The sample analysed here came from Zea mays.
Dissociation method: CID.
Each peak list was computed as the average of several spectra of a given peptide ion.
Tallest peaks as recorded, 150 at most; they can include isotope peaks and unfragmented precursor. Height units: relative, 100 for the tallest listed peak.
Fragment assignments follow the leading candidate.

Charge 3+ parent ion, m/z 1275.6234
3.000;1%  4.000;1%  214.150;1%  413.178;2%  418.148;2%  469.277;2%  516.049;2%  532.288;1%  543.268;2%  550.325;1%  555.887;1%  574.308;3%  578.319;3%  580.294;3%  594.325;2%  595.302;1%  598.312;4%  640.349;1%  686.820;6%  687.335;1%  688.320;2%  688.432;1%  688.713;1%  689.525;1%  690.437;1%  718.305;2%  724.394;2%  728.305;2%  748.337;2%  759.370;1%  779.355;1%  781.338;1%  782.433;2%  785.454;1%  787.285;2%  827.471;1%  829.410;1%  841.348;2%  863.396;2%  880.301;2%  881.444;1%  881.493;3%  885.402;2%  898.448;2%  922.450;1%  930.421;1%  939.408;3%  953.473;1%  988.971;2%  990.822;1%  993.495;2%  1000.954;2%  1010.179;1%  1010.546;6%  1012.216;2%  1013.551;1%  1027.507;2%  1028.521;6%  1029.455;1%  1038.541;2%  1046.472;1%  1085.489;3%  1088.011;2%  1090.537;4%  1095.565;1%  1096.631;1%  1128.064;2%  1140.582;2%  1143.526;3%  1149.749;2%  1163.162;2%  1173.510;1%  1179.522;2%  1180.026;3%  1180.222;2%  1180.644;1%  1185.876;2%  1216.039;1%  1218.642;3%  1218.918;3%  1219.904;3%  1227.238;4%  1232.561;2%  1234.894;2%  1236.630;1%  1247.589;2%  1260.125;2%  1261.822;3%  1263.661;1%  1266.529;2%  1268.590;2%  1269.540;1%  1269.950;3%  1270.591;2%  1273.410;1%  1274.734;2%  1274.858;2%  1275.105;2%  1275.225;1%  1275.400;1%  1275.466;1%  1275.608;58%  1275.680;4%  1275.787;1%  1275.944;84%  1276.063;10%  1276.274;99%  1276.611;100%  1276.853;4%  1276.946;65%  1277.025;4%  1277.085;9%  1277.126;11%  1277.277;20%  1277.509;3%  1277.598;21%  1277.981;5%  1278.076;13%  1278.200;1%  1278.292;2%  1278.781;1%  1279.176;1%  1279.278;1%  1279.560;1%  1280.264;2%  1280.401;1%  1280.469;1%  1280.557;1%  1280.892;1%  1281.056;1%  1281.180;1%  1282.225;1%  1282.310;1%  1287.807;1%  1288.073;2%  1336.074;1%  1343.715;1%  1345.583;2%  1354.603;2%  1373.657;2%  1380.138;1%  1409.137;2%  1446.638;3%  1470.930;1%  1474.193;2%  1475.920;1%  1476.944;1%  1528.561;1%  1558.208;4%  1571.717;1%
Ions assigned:
  574.308 y5
  686.820 y12 2+
  1179.522 y21 2+
  1185.876 y32 3+
  1218.918 y33 3+ +V
  469.277 b5
  598.312 b6 +E
  782.433 b8 +LA
  881.493 b9 +V
  1010.546 b10 +E
  1180.644 b12 +GL
  1354.603 y12-H2O
  922.450 y17-NH3 2+
  580.294 b6-H2O
  993.495 b10-NH3
  1263.661 b13-H2O
  1269.950 parent-NH3 3+
  1275.608 parent 3+
  1180.026 y21 2+ M+1
  1275.944 parent 3+ M+1
  1276.274 parent 3+ M+2
  1276.611 parent 3+ M+3
Best candidate: AVVQAELAVEGLTWHVTC[Carbamidomethyl]VSMGNPHC[Carbamidomethyl]VTFGANELK
Reliability: probable, 90%
PTMs: carbamidomethylation on C18 and carbamidomethylation on C26
Theoretical neutral mass: 3823.8484 Da
Intensity explained: 53%
Backbone bonds with an ion: 11 of 34
Residues the ladder does not order: A1-V2, Q4-A5, L7-A8, G11-L12, T13-W14, H15-N23, P24-G30, A31-K35